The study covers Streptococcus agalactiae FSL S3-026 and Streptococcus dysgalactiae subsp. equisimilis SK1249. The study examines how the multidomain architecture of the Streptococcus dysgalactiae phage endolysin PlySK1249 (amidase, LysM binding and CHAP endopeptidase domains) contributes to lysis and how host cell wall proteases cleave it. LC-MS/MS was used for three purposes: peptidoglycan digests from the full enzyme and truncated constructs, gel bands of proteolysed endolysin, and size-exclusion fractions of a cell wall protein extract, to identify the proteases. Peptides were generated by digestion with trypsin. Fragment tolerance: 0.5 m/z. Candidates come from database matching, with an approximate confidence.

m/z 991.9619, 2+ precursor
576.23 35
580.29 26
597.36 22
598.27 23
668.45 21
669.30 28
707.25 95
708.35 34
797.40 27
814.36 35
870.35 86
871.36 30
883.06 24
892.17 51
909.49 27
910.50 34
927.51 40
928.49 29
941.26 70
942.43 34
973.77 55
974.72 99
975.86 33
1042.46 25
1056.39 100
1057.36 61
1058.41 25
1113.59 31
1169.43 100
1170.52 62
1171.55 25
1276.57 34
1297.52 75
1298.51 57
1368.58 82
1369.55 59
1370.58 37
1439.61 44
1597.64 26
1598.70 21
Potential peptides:
1) VTNAGTAAQLDAYMDDAQK (prob. 0.99)
Modifications: none
Elemental formula: C82H131N23O32S
Explained intensity: 81%
Bond coverage: 11 of 18
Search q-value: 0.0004
Annotation:
576.23 35 y5+
580.29 26 none
597.36 22 b7-H2O+
598.27 23 b7-NH3+
668.45 21 none
669.30 28 b8-NH3+
707.25 95 y6+
708.35 34 y6+ iso1
797.40 27 b9-NH3+
814.36 35 b9+
870.35 86 y7+
871.36 30 y7+ iso1
883.06 24 y17-H2O++
892.17 51 y17++
909.49 27 b10-H2O+
910.50 34 none
927.51 40 b10+
928.49 29 b10+ iso1
941.26 70 y8+
942.43 34 y8+ iso1
973.77 55 none
974.72 99 none
975.86 33 none
1042.46 25 b11+
1056.39 100 y9+
1057.36 61 y9+ iso1
1058.41 25 none
1113.59 31 b12+
1169.43 100 y10+
1170.52 62 y10+ iso1
1171.55 25 none
1276.57 34 b13+
1297.52 75 y11+
1298.51 57 y11+ iso1
1368.58 82 y12+
1369.55 59 y12+ iso1
1370.58 37 none
1439.61 44 y13+
1597.64 26 y15+
1598.70 21 y15+ iso1